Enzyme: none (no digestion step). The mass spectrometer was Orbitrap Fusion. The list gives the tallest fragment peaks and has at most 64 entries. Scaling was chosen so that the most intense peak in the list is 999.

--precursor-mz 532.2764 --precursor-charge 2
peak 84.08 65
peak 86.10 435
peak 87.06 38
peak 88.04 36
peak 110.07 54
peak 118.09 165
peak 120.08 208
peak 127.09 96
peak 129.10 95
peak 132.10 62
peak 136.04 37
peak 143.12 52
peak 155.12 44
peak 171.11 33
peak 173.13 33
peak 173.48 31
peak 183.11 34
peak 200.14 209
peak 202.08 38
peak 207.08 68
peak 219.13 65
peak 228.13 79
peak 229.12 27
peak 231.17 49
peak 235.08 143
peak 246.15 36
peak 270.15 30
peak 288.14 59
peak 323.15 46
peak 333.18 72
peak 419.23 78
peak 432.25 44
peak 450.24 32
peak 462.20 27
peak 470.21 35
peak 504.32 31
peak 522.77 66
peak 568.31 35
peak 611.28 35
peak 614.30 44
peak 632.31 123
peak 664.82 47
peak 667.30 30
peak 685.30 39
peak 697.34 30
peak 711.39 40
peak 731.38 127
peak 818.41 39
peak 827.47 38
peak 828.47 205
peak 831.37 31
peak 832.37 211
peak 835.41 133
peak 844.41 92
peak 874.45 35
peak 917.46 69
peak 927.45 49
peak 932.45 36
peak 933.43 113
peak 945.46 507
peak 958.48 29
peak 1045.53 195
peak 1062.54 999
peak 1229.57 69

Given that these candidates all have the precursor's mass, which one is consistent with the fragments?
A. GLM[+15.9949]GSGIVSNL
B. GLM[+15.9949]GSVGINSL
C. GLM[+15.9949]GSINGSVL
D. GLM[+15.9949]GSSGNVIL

GLM[+15.9949]GSGIVSNL, candidate A.

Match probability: 99%
Explained peaks: L/I immonium = 86.10, N immonium = 87.06, y_1 = 132.10, a_2 = 143.12, b_2 = 171.11, y_2-NH3 = 229.12, y_2 = 246.15, y_3 = 333.18, y_4 = 432.25, b_5 = 462.20, b_7-CH4SO = 568.31, b_7-H2O = 614.30, b_7 = 632.31, b_8 = 731.38, b_9 = 818.41, b_10 = 932.45
Likely also present: NIANHFFTV/2 at m/z 531.77, with y_1 = 118.09, y_2 = 219.13, b_2 = 228.13, b_6 = 697.34, y_7 = 835.41, b_7 = 844.41, b_8 = 945.46